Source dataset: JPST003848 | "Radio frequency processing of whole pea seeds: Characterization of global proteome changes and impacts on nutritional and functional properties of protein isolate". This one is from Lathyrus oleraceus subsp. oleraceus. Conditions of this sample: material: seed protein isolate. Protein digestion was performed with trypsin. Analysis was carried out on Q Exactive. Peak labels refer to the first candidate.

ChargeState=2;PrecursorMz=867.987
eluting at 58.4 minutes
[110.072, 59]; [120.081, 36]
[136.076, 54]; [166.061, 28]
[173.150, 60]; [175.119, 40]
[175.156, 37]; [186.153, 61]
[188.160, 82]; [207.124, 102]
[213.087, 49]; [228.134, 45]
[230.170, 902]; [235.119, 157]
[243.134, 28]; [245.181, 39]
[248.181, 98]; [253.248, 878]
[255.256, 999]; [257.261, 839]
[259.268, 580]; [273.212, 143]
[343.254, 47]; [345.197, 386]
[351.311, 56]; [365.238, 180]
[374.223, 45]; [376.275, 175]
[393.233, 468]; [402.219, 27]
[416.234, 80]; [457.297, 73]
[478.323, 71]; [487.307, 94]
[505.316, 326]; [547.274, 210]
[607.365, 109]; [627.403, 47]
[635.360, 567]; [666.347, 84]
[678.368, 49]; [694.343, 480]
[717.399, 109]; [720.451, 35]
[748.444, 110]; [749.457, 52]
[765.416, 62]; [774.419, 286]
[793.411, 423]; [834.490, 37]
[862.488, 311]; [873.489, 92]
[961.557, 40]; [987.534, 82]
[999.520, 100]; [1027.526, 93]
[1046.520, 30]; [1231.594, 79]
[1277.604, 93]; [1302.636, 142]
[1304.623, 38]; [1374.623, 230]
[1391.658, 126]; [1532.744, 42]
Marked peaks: y1 (376.275), y2 (505.316), y4 (717.399), y5 (774.419), y6 (873.489), y7 (987.534), b1 (393.233), b3 (635.360), b4 (748.444), b5 (862.488), b6 (961.557), y2-H2O (487.307), a1 (365.238), a2 (478.323), a3 (607.365), a4 (720.451), a5 (834.490), imm. Y (136.076), intact tag (230.170)
Candidates:
  [TMT6plex]-YIEINVGPDEK[TMT6plex]	almost certain, 99%
Monoisotopic mass: 1733.9605 Da; Bonds covered: 8 of 10; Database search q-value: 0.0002; From protein: glutathione transferase (KIW84_040046, A0A9D4X606); Species: Pisum sativum; Observed mass: 1733.959 Da; Residues whose order the peaks leave open: I2-E3, P8-D9